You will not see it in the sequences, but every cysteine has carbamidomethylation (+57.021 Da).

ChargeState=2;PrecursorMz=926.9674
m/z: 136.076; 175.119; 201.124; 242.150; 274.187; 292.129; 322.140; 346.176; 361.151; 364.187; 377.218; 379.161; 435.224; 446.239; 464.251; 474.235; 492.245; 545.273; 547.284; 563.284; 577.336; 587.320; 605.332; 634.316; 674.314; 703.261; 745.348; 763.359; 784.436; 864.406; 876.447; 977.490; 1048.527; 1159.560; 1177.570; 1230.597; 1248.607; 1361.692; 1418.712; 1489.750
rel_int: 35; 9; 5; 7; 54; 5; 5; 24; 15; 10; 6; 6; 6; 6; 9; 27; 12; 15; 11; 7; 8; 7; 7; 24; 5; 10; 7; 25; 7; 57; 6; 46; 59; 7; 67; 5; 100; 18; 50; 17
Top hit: LSYAGLAEALTESGTDVR, probability 99%
PTMs: none
Elemental formula: C79H129N21O30
Precursor mass error: -0.6 ppm
Share of listed intensity explained: 91%
Cleavages seen: 14 of 17
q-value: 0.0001
Protein: Formate-dependent phosphoribosylglycinamide formyltransferase (purT, Q55336)
Position in protein: 332-349
Species: Synechocystis sp.
Interpreted peaks: 175.119: y1; 274.187: y2; 547.284: y5; 634.316: y6; 763.359: y7; 864.406: y8; 977.490: y9; 1048.527: y10; 1177.570: y11; 1248.607: y12; 1361.692: y13; 1418.712: y14; 1489.750: y15; 201.124: b2; 364.187: b3; 435.224: b4; 492.245: b5; 605.332: b6; 876.447: b9; 745.348: y7-H2O; 1159.560: y11-H2O; 1230.597: y12-H2O; 346.176: b3-H2O; 474.235: b5-H2O; 587.320: b6-H2O; 464.251: a5; 577.336: a6; 242.150: internal AGL; 292.129: internal YAG; 322.140: internal SYA; 379.161: internal SYAG; 136.076: immonium Y

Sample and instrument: The sample comes from Synechocystis sp. PCC 6803 substr. GT-I. Sample details: strain: PCC 6803 substrain GT-I; material: cells; medium: BG-11; setting: turbidostat photobioreactor, artificial day-night light regime, 7% CO2. Protease used: trypsin. The instrument was Q Exactive HF, and the fragmentation method was HCD.